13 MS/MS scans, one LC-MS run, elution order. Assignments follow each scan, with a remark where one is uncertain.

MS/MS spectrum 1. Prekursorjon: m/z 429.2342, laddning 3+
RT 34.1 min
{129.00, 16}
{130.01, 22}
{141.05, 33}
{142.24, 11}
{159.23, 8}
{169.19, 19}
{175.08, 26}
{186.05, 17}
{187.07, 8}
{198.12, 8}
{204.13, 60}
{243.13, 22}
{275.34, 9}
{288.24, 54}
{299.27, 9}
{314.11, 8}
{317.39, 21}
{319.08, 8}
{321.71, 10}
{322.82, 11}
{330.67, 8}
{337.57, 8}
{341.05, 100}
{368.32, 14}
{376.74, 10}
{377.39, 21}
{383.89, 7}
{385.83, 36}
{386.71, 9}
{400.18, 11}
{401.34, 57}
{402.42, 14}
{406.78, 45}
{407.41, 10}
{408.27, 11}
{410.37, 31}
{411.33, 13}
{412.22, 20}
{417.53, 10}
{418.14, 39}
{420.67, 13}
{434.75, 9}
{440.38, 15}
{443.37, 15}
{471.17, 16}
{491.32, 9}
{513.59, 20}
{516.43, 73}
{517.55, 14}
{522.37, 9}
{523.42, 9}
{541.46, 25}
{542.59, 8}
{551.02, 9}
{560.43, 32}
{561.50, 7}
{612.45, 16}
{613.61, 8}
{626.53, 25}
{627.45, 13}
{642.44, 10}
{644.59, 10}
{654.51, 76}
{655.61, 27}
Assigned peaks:
m/z 175.08: y1 +R
m/z 288.24: y2 +I
m/z 401.34: y3 +L
m/z 516.43: y4 +D
m/z 322.82: y5(2+) +Q
m/z 408.27: y7(2+) +GN
m/z 551.02: y9(2+) +LD[+57.0215]
m/z 410.37: y10(3+) +K
m/z 186.05: b2 +GK
m/z 299.27: b3 +L
m/z 471.17: b4 +D[+57.0215]
m/z 642.44: b6 +GN
m/z 321.71: b6(2+)
m/z 385.83: b7(2+) +Q
m/z 443.37: b8(2+) or a4
m/z 402.42: y3 13C
m/z 517.55: y4 13C
Suggested sequence: GKLD[+57.0215]GNQDLIR
Posterior probability: 0.40
Lower-ranked matches: [+57.0215]-GKLDGNQDLIR (prob. 0.20); GK[+57.0215]LDGNQDLIR (prob. 0.15)

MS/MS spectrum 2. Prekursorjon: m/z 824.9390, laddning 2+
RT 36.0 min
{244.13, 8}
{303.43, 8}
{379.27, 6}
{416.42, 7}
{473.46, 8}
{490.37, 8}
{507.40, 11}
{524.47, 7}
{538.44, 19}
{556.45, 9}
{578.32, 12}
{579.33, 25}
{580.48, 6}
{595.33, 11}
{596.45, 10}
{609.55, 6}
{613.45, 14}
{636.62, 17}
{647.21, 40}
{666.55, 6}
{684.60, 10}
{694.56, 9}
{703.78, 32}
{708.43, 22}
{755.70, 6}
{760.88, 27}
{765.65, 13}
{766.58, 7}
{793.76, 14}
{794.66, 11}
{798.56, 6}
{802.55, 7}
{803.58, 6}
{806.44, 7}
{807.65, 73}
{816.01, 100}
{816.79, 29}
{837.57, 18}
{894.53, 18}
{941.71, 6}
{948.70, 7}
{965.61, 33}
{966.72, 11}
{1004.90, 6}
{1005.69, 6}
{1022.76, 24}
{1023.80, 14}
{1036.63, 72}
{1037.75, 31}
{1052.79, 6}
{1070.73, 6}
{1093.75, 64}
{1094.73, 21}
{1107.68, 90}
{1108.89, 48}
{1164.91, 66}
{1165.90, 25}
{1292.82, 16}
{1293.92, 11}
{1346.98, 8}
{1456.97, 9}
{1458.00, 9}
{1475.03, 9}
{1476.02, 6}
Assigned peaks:
m/z 303.43: y2 +KR
m/z 416.42: y3 +I
m/z 579.33: y4 +Y
m/z 708.43: y5 +E
m/z 837.57: y6 +E
m/z 965.61: y7 +Q
m/z 1036.63: y8 +A
m/z 1107.68: y9 +A
m/z 1292.82: y10 +K[+57.0215]
m/z 647.21: y10(2+)
m/z 703.78: y11(2+) +L
m/z 244.13: b2 +EN
m/z 613.45: b5 +LK[+57.0215]A
m/z 684.60: b6 +A
m/z 941.71: b8 +QE
m/z 1070.73: b9 +E
m/z 948.70: y7-NH3
m/z 694.56: y11-H2O(2+)
m/z 524.47: b4-H2O
m/z 595.33: b5-H2O
m/z 666.55: b6-H2O
m/z 816.01: p-H2O(2+)
m/z 580.48: y4 13C
m/z 966.72: y7 13C
m/z 1037.75: y8 13C
m/z 1293.92: y10 13C
Suggested sequence: ENLK[+57.0215]AAQEEYIKR
Posterior probability: 0.75

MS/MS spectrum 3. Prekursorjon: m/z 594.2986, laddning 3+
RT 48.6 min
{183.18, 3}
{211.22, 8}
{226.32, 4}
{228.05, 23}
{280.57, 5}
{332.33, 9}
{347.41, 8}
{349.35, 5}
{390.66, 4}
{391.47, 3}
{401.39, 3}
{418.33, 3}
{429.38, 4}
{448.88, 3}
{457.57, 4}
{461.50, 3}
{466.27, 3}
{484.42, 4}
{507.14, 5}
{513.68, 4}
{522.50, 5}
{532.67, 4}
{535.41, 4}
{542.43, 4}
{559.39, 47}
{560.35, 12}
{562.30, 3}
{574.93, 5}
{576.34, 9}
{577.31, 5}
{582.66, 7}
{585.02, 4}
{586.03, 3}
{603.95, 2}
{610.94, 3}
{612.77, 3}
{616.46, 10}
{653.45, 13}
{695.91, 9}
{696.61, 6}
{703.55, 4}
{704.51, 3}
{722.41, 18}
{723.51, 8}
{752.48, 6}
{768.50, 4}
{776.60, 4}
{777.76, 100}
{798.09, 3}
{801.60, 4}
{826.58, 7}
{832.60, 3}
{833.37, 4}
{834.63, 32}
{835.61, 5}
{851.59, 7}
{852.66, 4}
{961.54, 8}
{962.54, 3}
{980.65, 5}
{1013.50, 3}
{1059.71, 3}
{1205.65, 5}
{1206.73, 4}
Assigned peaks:
m/z 347.41: y3 +LSK
m/z 559.39: y5 +PD
m/z 722.41: y6 +Y
m/z 851.59: y7 +E
m/z 980.65: y8 +E
m/z 1205.65: y10 +PQ
m/z 695.91: y11(2+) +K[+57.0215]
m/z 777.76: y12(2+) +Y
m/z 834.63: y13(2+) +N
m/z 228.05: b2 +LN
m/z 576.34: b4 +YK[+57.0215]
m/z 801.60: b6 +PQ
m/z 1059.71: b8 +EE
m/z 211.22: b2-NH3
m/z 560.35: y5 13C
m/z 723.51: y6 13C
m/z 852.66: y7 13C
m/z 1206.73: y10 13C
Suggested sequence: LNYK[+57.0215]PQEEYPDLSK
Posterior probability: 0.75

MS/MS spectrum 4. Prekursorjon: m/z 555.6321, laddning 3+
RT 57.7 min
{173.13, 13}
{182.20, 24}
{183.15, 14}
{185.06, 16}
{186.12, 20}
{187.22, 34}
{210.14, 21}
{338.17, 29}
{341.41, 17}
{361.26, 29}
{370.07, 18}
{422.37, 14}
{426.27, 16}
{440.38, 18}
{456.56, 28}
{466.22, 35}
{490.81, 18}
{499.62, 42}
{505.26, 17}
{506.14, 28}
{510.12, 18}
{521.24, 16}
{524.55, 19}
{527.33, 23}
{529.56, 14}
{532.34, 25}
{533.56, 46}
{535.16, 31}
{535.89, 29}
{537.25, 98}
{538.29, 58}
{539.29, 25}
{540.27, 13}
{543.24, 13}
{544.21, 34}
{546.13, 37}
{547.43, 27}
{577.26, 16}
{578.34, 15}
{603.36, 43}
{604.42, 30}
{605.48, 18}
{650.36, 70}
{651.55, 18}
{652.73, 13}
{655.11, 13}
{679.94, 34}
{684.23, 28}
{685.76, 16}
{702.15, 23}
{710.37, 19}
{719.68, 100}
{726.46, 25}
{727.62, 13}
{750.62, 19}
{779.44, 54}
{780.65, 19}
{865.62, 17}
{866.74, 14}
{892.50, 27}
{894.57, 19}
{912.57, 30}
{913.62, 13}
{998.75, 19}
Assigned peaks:
m/z 338.17: y2 +YR
m/z 466.22: y3 +Q
m/z 537.25: y4 +A
m/z 650.36: y5 +L
m/z 779.44: y6 +E
m/z 892.50: y7 +L
m/z 719.68: y12(2+)
m/z 210.14: b2-H2O
m/z 651.55: y5 13C
Suggested sequence: QVAGTMK[+57.0215]LELAQYR
Posterior probability: 0.70
Lower-ranked matches: QVAGTM[+57.0215]KLELAQYR (prob. 0.20)

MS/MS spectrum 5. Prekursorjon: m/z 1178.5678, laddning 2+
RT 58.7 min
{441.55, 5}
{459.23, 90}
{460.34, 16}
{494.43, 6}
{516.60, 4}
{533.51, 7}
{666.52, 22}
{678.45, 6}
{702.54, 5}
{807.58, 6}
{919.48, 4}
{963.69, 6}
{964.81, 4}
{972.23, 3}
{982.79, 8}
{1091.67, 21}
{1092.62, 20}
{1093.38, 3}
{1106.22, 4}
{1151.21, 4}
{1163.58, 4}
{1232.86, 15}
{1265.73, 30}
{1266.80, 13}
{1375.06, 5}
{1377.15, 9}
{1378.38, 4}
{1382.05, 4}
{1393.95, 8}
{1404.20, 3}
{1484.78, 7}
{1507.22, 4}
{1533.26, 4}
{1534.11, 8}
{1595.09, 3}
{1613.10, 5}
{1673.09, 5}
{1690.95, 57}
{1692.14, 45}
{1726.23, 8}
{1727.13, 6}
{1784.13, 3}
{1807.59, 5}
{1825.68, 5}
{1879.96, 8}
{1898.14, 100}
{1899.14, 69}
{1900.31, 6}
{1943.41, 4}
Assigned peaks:
m/z 459.23: y5
m/z 982.79: y10
m/z 1265.73: y12 +PW
m/z 1393.95: y13 +Q
m/z 1690.95: y16 +PSL
m/z 972.23: y18(2+) +HD
m/z 666.52: b5
m/z 963.69: b8 +PSL
m/z 1091.67: b9 +Q
m/z 1375.06: b11 +PW
m/z 1898.14: b16
m/z 441.55: y5-H2O
m/z 807.58: y8-NH3
m/z 1673.09: y16-H2O
m/z 533.51: b4-H2O
m/z 1879.96: b16-H2O
m/z 460.34: y5 13C
m/z 964.81: b8 13C
m/z 1266.80: y12 13C
m/z 1692.14: y16 13C
m/z 1899.14: b16 13C
Suggested sequence: [+57.0215]-DIKHDPSLQPWSASYDPGSAK
Posterior probability: 0.20
Lower-ranked matches: D[+57.0215]IKHDPSLQPWSASYDPGSAK (prob. 0.10)

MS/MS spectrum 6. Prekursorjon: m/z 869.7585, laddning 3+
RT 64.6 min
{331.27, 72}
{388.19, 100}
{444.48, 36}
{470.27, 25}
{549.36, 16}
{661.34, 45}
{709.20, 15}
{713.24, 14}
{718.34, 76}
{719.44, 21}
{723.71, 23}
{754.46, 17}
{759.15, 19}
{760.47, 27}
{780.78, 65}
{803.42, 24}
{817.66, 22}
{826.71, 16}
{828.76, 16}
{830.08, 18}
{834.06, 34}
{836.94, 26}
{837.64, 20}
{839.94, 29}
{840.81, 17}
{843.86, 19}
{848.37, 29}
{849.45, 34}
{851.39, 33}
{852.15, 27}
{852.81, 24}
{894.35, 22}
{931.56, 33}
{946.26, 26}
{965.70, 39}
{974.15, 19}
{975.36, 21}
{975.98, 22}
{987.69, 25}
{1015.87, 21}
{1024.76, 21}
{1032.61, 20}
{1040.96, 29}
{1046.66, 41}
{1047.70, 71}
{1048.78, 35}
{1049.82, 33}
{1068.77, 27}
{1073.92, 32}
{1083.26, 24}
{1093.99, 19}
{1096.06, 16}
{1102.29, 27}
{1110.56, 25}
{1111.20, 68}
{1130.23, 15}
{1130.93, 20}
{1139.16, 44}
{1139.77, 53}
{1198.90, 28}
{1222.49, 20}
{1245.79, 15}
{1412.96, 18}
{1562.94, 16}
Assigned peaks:
m/z 331.27: y3 +PSK
m/z 444.48: y4 +I
m/z 661.34: y6 +GC[+57.0215]
m/z 760.47: y7 +V
m/z 987.69: y9 +LN
m/z 1245.79: b10
m/z 974.15: b17(2+)
m/z 1139.16: b20(2+) +GC[+57.0215]I
m/z 1130.23: b20-H2O(2+)
Suggested sequence: [+57.0215]-TVC[+57.0215]IEKNETLGGTC[+57.0215]LNVGC[+57.0215]IPSK
Posterior probability: 0.15
Lower-ranked matches: TVC[+57.0215]IEK[+57.0215]NETLGGTC[+57.0215]LNVGC[+57.0215]IPSK (prob. 0.05); TVC[+57.0215]IEKNE[+57.0215]TLGGTC[+57.0215]LNVGC[+57.0215]IPSK (prob. 0.05)

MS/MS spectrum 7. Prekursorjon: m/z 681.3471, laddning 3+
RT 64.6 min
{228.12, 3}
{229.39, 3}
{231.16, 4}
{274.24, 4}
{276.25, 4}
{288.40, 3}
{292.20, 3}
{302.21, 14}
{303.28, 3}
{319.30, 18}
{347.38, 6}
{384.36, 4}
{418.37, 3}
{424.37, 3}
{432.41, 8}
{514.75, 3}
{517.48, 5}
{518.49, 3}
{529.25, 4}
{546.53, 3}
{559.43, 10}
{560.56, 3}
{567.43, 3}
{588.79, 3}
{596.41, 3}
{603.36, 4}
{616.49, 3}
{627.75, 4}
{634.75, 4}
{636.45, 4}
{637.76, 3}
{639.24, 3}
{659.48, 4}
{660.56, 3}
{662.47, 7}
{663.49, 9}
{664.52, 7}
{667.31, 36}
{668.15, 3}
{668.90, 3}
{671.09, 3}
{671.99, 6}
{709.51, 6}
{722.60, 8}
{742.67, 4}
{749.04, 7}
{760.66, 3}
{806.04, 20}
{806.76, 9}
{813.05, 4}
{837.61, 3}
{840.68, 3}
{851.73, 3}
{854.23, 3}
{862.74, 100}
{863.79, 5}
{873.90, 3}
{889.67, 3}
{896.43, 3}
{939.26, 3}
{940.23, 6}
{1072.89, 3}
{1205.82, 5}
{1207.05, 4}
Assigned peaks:
m/z 347.38: y3 +LSK
m/z 559.43: y5 +PD
m/z 722.60: y6 +Y
m/z 1205.82: y10
m/z 667.31: y11(2+) +K
m/z 749.04: y12(2+) +Y
m/z 806.04: y13(2+) +N
m/z 862.74: y14(2+) +L
m/z 319.30: b2 +FK[+43.0058]
m/z 432.41: b3 +L
m/z 546.53: b4 +N
m/z 709.51: b5 +Y
m/z 837.61: b6 +K
m/z 596.41: b9(2+) +PQE
m/z 742.67: b11(2+) +EY
m/z 302.21: b2-NH3
m/z 560.56: y5 13C
Suggested sequence: FK[+43.0058]LNYKPQEEYPDLSK
Posterior probability: 0.60
Lower-ranked matches: [+43.0058]-FKLNYKPQEEYPDLSK (prob. 0.30)

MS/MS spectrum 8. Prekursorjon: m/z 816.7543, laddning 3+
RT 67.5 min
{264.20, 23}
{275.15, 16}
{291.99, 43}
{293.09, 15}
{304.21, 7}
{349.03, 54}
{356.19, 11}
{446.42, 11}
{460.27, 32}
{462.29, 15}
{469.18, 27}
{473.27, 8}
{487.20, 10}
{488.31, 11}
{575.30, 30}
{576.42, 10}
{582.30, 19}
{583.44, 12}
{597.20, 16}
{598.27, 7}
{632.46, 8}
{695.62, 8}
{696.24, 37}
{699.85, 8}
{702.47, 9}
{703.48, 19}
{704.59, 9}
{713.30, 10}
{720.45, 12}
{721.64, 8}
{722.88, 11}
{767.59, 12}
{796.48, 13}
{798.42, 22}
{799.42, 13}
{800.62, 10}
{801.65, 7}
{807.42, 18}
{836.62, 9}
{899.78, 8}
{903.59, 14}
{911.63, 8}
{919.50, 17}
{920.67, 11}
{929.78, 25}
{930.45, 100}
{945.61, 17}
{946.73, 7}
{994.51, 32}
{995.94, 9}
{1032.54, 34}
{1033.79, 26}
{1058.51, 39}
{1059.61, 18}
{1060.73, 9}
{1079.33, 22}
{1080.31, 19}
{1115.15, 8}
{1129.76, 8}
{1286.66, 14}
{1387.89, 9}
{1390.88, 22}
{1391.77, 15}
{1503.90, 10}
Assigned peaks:
m/z 460.27: y4
m/z 575.30: y5 +D
m/z 703.48: y6 +K
m/z 903.59: y8 +SL
m/z 1032.54: y9 +E
m/z 597.20: y10(2+) +C[+57.0215]
m/z 1390.88: y12 +PT
m/z 696.24: y12(2+)
m/z 1503.90: y13 +L
m/z 930.45: y16(2+) +PEE
m/z 994.51: y17(2+) +K
m/z 1079.33: y19(2+) +GL
m/z 291.99: b2 +[+57.0215]-YA
m/z 349.03: b3 +G
m/z 462.29: b4 +L
m/z 945.61: b8
m/z 473.27: b8(2+)
m/z 1058.51: b9 +L
m/z 699.85: b12-H2O(2+)
m/z 264.20: a2
m/z 798.42: b7-H2O or y7-H2O
m/z 576.42: y5 13C
m/z 704.59: y6 13C
m/z 946.73: b8 13C
m/z 1059.61: b9 13C
m/z 1391.77: y12 13C
Suggested sequence: [+57.0215]-YAGLKPEELPTC[+57.0215]ESLKDTIAR
Posterior probability: 0.70

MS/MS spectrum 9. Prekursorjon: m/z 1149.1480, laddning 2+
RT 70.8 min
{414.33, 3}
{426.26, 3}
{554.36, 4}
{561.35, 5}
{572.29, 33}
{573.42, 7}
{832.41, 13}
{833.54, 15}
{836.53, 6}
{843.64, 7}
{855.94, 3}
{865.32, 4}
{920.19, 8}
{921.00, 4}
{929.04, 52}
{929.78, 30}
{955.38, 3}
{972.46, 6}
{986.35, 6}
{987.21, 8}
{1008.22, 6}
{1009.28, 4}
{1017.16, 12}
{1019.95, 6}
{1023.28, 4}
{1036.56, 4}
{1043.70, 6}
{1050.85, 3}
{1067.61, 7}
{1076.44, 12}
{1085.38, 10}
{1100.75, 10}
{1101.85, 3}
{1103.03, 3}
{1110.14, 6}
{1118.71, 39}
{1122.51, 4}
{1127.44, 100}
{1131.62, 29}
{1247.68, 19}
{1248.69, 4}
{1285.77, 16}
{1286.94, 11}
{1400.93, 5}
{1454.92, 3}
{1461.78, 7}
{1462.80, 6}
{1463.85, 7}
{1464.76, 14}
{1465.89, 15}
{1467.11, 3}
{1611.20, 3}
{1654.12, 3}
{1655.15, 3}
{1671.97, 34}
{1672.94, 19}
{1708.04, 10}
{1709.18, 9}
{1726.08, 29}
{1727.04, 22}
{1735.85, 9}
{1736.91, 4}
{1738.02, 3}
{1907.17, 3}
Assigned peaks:
m/z 572.29: y5
m/z 843.64: y7 +RD
m/z 972.46: y8 +E
m/z 1100.75: y9 +Q
m/z 1247.68: y10 +F
m/z 1461.78: y12 +TI
m/z 1671.97: y14 +PI
m/z 929.04: y16(2+) +GK
m/z 836.53: b8
m/z 1050.85: b10 +TI
m/z 1454.92: b13 +FQE
m/z 1611.20: b14 +R
m/z 1726.08: b15 +D
m/z 1076.44: b19(2+)
m/z 554.36: y5-H2O
m/z 1654.12: y14-H2O
m/z 1708.04: b15-H2O
m/z 1907.17: b17-NH3
m/z 573.42: y5 13C
m/z 1101.85: y9 13C
m/z 1248.69: y10 13C
m/z 1462.80: y12 13C
m/z 1655.15: y14-H2O 13C
m/z 1672.94: y14 13C
m/z 1709.18: b15-H2O 13C
m/z 1727.04: b15 13C
Suggested sequence: LVIN[+0.9840]GKPITIFQERDPTNIK
Posterior probability: 0.99
Formula: C104H173N27O31
Calculated monoisotopic mass: 2296.2791 Da

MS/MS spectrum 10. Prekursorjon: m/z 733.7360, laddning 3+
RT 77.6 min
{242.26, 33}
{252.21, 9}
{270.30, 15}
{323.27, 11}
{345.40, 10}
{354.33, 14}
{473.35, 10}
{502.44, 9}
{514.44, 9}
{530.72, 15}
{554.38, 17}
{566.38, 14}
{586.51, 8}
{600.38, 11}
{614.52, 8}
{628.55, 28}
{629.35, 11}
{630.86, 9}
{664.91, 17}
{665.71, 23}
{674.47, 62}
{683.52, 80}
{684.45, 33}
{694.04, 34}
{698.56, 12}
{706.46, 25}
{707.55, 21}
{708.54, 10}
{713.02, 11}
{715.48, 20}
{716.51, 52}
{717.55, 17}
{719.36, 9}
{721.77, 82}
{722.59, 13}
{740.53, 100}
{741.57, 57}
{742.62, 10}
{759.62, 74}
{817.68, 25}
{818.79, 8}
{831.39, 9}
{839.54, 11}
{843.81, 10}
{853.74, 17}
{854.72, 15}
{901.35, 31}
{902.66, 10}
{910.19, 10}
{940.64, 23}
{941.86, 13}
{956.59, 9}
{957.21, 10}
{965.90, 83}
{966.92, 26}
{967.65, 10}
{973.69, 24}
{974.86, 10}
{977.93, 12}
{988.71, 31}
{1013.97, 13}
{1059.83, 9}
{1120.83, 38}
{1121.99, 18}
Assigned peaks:
m/z 345.40: y3 +VAR
m/z 473.35: y4 +Q
m/z 586.51: y5 +L
m/z 683.52: y6 +P
m/z 740.53: y7 +G
m/z 853.74: y8 +L
m/z 940.64: y9 +S
m/z 706.46: b6
m/z 530.72: b10(2+)
m/z 977.93: b19(2+) or y19-H2O(2+)
m/z 684.45: y6 13C
m/z 741.57: y7 13C
Suggested sequence: [+57.0215]-GIHVEIPGAQAESLGPLQVAR
Posterior probability: 0.40
Lower-ranked matches: GIH[+57.0215]VEIPGAQAESLGPLQVAR (prob. 0.20); GIHVE[+57.0215]IPGAQAESLGPLQVAR (prob. 0.10)

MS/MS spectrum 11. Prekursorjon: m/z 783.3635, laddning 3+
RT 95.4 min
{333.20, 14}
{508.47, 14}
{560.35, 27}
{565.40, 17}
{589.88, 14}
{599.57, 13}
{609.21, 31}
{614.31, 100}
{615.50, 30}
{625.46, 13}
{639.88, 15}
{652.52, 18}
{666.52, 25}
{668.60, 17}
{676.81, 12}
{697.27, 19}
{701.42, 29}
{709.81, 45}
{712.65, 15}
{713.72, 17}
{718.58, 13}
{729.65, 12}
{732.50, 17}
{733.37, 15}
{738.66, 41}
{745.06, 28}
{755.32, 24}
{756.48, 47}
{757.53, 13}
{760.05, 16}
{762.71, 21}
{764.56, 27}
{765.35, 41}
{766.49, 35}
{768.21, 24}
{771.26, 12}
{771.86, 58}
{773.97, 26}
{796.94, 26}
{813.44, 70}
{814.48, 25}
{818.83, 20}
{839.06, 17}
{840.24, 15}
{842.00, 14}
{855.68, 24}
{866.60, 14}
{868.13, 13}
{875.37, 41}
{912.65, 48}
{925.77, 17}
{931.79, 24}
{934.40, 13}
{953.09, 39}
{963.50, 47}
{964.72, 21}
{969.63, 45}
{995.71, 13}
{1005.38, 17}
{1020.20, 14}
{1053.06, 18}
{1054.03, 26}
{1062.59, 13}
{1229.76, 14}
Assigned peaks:
m/z 333.20: y2 +E[+57.0215]K
m/z 565.40: y4 +TM
m/z 666.52: y5 +T
m/z 813.44: y6 +F
m/z 912.65: y7 +V
m/z 969.63: y8 +G
m/z 953.09: y17(2+)
m/z 1053.06: y19(2+) +EA
m/z 701.42: b7
m/z 963.50: b9 +YV
m/z 1062.59: b10 +V
m/z 639.88: b12(2+) +ES
m/z 842.00: b16(2+)
m/z 814.48: y6 13C
Suggested sequence: WGEAGAEYVVESTGVFTTME[+57.0215]K
Posterior probability: 0.35
Lower-ranked matches: WGEAGAEYVVESTGVFTTM[+57.0215]EK (prob. 0.20); [+57.0215]-WGEAGAEYVVESTGVFTTMEK (prob. 0.05); WGEAGAEYVVE[+57.0215]STGVFTTMEK (prob. 0.05)

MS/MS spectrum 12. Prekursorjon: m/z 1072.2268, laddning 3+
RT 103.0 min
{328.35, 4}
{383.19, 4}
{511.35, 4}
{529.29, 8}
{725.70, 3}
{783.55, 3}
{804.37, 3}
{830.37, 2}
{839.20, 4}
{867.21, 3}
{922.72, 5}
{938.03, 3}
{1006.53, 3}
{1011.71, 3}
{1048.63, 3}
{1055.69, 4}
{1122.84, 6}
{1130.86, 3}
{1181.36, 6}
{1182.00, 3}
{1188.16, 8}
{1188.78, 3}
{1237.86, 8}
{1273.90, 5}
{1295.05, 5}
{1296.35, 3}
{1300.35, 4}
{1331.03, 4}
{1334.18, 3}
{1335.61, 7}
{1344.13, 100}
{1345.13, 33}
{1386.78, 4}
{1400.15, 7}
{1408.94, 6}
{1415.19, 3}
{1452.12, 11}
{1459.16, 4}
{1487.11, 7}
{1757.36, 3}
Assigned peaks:
m/z 1273.90: y11
m/z 1459.16: y12 +K[+57.0215]
m/z 830.37: y14(2+) +SL
m/z 922.72: y17(2+) +GGA
m/z 1130.86: y21(2+)
m/z 1188.16: y22(2+) +D
m/z 1237.86: y23(2+) +V
m/z 1344.13: y25(2+) +PD
m/z 1487.11: y28(2+) +ASQ
m/z 529.29: b5
m/z 328.35: y3-H2O
m/z 783.55: y7-H2O
m/z 511.35: b5-H2O
Suggested sequence: ELASQPDVDGFLVGGASLK[+57.0215]PEFVDIINAKQ
Posterior probability: 0.15
Lower-ranked matches: ELASQPDVDGFLVGGASLKPEFVDIINAK[+57.0215]Q (prob. 0.10); ELASQPDVDGFLVGGASLKPEFVD[+57.0215]IINAKQ (prob. 0.05); ELASQPDVDGFLVGGASLKPE[+57.0215]FVDIINAKQ (prob. 0.05)

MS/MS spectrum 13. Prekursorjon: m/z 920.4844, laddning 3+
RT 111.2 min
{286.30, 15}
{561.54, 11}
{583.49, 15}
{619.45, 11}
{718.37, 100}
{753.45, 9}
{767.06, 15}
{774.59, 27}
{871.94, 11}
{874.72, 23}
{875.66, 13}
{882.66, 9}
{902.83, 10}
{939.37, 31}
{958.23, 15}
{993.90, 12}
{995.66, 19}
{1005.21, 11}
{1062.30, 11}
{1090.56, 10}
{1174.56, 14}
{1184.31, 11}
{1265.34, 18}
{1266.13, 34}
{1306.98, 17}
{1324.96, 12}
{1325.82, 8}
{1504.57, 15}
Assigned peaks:
m/z 718.37: y13(2+)
m/z 774.59: y14(2+) +L
m/z 874.72: y16(2+) +SL
m/z 939.37: y17(2+) +E
m/z 995.66: y18(2+) +L
m/z 1265.34: y23(2+)
m/z 1174.56: y22-H2O(2+)
m/z 583.49: y5 or y16(3+)
Suggested sequence: TQ[+0.9840]YSSAMLESLLPGIRDLSLPPVDR
Posterior probability: 0.20
Lower-ranked matches: TQYSSAMLESLLPGIRDLSLPPVDR at M+1 (prob. 0.10)

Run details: Species of origin: Mus musculus. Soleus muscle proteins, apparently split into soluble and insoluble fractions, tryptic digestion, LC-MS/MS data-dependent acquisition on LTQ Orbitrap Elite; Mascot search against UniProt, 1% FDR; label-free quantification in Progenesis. The peptides come from proteins digested with trypsin. The spectra were recorded on LTQ Orbitrap Elite. Fragment masses are of low resolution, good to about 0.5 m/z.